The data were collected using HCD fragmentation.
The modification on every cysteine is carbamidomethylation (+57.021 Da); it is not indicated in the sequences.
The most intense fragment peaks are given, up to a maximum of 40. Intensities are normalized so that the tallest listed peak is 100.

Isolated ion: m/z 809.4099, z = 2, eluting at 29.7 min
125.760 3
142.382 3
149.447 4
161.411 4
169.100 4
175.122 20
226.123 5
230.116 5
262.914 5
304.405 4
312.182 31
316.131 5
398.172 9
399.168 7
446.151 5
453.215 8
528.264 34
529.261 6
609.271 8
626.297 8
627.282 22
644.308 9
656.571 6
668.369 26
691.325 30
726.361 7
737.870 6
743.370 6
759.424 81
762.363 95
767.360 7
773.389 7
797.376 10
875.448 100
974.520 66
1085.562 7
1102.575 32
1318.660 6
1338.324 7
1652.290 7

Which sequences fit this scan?
VSGGNTQVIAYSEHR
Conf.: confident

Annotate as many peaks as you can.
y1+ 175.122
y2+ 312.182
y4+ 528.264
y5+ 691.325
y6+ 762.363
y7+ 875.448
y8+ 974.520
y9+ 1102.575
b7+ 644.308
y9-NH3+ 1085.562
b2-H2O+ 169.100
b3-H2O+ 226.123
b5-NH3+ 398.172
b7-H2O+ 626.297
b7-NH3+ 627.282
int TQ 230.116
int SGGN 316.131